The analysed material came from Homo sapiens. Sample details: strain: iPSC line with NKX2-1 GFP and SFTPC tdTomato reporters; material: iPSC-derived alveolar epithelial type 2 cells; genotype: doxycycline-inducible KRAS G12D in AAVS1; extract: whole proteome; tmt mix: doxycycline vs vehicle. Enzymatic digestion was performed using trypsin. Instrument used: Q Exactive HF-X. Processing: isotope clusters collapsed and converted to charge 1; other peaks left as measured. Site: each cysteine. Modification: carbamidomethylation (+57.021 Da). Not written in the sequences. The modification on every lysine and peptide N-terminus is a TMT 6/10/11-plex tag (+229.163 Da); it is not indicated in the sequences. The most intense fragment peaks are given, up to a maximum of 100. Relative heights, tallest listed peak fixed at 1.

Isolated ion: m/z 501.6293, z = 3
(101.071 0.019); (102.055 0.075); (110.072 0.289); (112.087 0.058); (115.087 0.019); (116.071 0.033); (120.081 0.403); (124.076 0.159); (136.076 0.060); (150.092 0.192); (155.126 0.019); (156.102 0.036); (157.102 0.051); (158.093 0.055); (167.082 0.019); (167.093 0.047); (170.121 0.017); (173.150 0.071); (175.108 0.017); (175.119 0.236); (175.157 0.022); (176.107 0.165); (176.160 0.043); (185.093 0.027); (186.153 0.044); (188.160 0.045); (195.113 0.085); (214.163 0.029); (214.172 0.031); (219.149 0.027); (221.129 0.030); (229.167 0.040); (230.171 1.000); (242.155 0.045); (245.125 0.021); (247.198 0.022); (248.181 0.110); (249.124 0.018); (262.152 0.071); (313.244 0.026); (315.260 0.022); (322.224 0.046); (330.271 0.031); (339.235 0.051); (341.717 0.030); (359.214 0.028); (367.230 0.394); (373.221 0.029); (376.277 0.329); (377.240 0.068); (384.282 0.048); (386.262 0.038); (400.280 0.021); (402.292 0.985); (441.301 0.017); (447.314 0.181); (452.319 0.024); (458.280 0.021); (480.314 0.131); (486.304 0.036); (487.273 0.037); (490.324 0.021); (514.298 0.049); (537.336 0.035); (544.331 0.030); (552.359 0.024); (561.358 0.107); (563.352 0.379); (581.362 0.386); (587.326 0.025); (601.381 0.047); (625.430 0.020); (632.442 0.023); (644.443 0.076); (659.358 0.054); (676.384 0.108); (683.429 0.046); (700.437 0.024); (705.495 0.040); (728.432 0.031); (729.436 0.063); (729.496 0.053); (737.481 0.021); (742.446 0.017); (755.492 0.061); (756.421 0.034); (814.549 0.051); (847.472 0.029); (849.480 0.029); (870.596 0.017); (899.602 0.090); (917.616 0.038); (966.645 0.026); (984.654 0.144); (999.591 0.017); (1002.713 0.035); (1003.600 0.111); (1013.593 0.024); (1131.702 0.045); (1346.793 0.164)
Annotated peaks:
| m/z | ion |
|---|---|
| 230.171 | cleaved tag |
| 120.081 | immonium F |
| 367.230 | b1 |
| 581.362 | b3 |
| 563.352 | b3-H2O |
| 376.277 | y1 |
| 110.072 | immonium H |
| 447.314 | y2 |
| 480.314 | b2 |
| 676.384 | y4 |
| 561.358 | y3 |
| 659.358 | y4-NH3 |
| 339.235 | a1 |
| 728.432 | b4 |
| 544.331 | y3-NH3 |
| 452.319 | a2 |
| 700.437 | a4 |
Likeliest peptide: HITFVDNAK
How sure: 99%
Lower-ranked matches: n/a
PTMs: only the fixed ones
Monoisotopic mass: 1501.8659 Da
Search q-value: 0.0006
Protein match: Ubiquitin-like modifier-activating enzyme ATG7 (ATG7, O95352)
Precursor neutral mass: 1501.866 Da